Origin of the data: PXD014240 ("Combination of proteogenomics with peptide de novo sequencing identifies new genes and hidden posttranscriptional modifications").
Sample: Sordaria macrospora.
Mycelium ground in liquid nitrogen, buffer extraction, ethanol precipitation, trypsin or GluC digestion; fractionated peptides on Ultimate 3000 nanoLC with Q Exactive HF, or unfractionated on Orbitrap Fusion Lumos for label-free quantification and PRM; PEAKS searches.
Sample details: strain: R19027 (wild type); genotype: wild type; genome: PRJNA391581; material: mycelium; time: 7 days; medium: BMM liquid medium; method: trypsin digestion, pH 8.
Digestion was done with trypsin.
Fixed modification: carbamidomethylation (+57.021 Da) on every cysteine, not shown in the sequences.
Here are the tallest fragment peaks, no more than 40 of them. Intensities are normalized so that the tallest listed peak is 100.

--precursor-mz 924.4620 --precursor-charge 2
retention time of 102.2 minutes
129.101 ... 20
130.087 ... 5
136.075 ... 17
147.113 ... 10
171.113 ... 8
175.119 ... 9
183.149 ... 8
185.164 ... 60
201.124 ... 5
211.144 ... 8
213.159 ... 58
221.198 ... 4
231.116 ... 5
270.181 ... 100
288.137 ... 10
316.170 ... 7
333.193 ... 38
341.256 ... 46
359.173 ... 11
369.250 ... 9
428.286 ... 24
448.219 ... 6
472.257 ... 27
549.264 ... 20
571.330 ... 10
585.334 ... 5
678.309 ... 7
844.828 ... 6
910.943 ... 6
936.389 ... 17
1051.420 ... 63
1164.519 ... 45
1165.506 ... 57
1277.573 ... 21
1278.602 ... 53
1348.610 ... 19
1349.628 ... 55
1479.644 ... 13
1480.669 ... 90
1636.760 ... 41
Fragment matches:
129.101,y1-H2O
130.087,y1-NH3
147.113,y1
171.113,LG internal
185.164,a2
213.159,b2
231.116,VM internal
270.181,b3
288.137,GVM internal
316.170,y2-NH3
333.193,y2
341.256,a4
359.173,GVMA internal
369.250,b4
448.219,y3
549.264,y4
571.330,b6
678.309,y5
936.389,y7
1051.420,y8
1164.519,y9
1277.573,y10
1348.610,y11
1479.644,y12
Peptide call: VLGVMALLDEEETDWK (secure, 99%)
Elemental formula: C82H130N18O28S
Calculated mass: 1846.9023 Da
Share of listed intensity explained: 59%
Bond coverage: 13 of 15
Source protein: Inorganic pyrophosphatase (SMACR_00229, A0A8S9A903)
Position in protein: 231-246
Protein's organism: Sordaria macrospora
Observed mass: 1846.909 Da